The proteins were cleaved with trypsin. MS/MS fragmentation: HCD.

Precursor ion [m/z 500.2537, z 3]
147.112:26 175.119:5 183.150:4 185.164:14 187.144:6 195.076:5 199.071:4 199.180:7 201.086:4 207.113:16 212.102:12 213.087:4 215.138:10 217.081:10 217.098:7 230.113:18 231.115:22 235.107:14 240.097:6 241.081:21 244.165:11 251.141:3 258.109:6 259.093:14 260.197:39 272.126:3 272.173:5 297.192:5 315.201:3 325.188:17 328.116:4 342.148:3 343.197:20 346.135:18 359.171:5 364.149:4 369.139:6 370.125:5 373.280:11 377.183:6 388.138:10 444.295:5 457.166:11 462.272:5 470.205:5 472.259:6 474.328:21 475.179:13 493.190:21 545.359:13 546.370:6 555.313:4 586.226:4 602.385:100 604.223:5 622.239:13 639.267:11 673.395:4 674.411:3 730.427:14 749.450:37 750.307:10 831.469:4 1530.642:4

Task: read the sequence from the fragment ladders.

Precursor (3+) at m/z 500.2537: neutral mass 1497.739 Da.

y ladder, read from the C-terminal end, beginning with water plus a proton (19.018):
y1 147.112: +128.094 = K
y2 260.197: +113.085 = L/I
y3 373.280: +113.083 = L/I
y4 474.328: +101.048 = T
y5 545.359: +71.031 = A
y6 602.385: +57.026 = G
y7 749.450: +147.065 = F
Gap between the last y ion and the whole peptide (MH+): 749.30 = residues left unassigned

Take a proton (1.007) as the start and read the b series from the N-terminus:
b2 235.107: +234.100 = a gap consistent with A + Y, or F + S, or H + P
b3 364.149: +129.042 = E
b4 493.190: +129.041 = E
b5 622.239: +129.049 = E

b 622.239 plus y 749.450 differs from the neutral mass plus two protons by 128.06 = Q

Together the steps give [gap 234.100]EEEQFGATLLK, with each open stretch written as its mass. Any L could be I.

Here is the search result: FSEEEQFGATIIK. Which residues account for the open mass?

The gap of 234.100 is FS, calculated 234.100.
Calculated mass 1497.735 Da; observed 1497.739 Da.

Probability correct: 0.99
Assignments:
| m/z | ion |
|---|---|
| 147.112 | y1 |
| 260.197 | y2 |
| 373.280 | y3 |
| 187.144 | y3++ |
| 474.328 | y4 |
| 545.359 | y5 |
| 602.385 | y6 |
| 749.450 | y7 |
| 235.107 | b2 |
| 364.149 | b3 |
| 493.190 | b4 |
| 622.239 | b5 |
| 217.098 | b2-H2O |
| 346.135 | b3-H2O |
| 475.179 | b4-H2O |
| 604.223 | b5-H2O |
| 207.113 | a2 |
| 199.071 | internal SE-H2O |
| 212.102 | internal GAT-H2O |
| 215.138 | internal TI |
| 217.081 | internal SE |
| 230.113 | internal GAT |
| 240.097 | internal EQ-H2O |
| 241.081 | internal EE-H2O |
| 258.109 | internal EQ |
| 259.093 | internal EE |
| 343.197 | internal GATI |
| 377.183 | internal FGAT |